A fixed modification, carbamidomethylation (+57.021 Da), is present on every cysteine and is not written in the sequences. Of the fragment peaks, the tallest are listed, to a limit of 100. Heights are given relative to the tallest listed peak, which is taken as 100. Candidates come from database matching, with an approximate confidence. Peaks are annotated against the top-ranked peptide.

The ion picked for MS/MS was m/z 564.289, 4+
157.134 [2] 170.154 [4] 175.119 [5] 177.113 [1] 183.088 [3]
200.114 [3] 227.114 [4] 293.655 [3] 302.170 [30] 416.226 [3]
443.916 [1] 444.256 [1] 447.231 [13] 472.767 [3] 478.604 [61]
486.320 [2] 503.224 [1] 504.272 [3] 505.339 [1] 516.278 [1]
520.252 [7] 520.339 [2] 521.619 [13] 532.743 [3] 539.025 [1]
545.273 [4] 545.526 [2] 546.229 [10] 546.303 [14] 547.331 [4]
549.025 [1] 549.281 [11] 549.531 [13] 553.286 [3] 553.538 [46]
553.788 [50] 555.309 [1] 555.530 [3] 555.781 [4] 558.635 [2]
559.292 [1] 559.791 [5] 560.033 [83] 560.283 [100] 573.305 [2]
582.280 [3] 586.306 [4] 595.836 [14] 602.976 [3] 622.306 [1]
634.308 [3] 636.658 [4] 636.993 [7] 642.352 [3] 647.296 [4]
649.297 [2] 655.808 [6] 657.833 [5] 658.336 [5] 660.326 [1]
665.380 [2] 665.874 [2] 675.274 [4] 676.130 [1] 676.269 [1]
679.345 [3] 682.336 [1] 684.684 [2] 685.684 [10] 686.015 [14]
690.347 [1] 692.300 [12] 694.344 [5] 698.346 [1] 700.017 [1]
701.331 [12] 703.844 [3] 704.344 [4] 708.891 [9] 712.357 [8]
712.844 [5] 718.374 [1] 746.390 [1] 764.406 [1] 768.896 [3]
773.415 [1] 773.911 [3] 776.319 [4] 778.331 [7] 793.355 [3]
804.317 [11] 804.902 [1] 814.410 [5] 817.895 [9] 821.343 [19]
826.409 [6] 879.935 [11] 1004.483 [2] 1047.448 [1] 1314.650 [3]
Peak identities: 175.119 (y1 +R), 447.231 (y4 +GNT), 302.170 (y5++ +R), 416.226 (y7++ +LD), 472.767 (y8++ +L), 546.303 (y9++ +F), 595.836 (y10++ +V), 478.604 (y12+++ +SR), 521.619 (y13+++ +E), 602.976 (y15+++ +DE), 636.658 (y16+++ +T), 685.684 (y17+++ +F), 200.114 (b1 +[Carbamyl]-R), 692.300 (b5), 821.343 (b6 +E), 532.743 (b8++ +SR), 582.280 (b9++ +V), 655.808 (b10++ +F), 712.357 (b11++ +L), 768.896 (b12++ +L), 826.409 (b13++ +D), 660.326 (b16+++ +RGN), 586.306 (y5-NH3), 293.655 (y5-NH3++), 701.331 (y6-NH3), 814.410 (y7-NH3), 665.380 (y11-NH3++), 708.891 (y12-NH3++), 773.415 (y13-NH3++), 546.229 (b4-NH3), 675.274 (b5-NH3), 804.317 (b6-NH3), 1047.448 (b8-NH3), 647.296 (b10-NH3++), 703.844 (b11-NH3++), 817.895 (b13-NH3++), 559.791 (p-H2O++++), 560.033 (p-NH3++++), 560.283 (p-NH3++++ isotope), 636.993 (y16+++ isotope), 686.015 (y17+++ isotope), 704.344 (b11-NH3++ isotope)
Ranking:
- [Carbamyl]-RFTDEESRVFLLDRGNTR, 99%
Theoretical neutral mass: 2253.1250 Da | Explained intensity: 67% | Bonds covered: 14 of 17 | From protein: Bcl-2-associated transcription factor 1 (BCLAF1, Q9NYF8) | Protein positions: 339-356 | Precursor neutral mass: 2253.127 Da

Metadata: Species sampled: Homo sapiens. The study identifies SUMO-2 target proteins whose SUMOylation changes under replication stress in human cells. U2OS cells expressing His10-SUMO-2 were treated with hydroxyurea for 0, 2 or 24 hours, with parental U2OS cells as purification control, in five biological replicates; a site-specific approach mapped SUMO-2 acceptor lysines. Experimental condition: strain: U2OS; treatment: untreated; time: 0 h; extract: His10-SUMO-2 conjugate purification (denaturing). Protease for the digest: trypsin. The peptide ions were fragmented by HCD.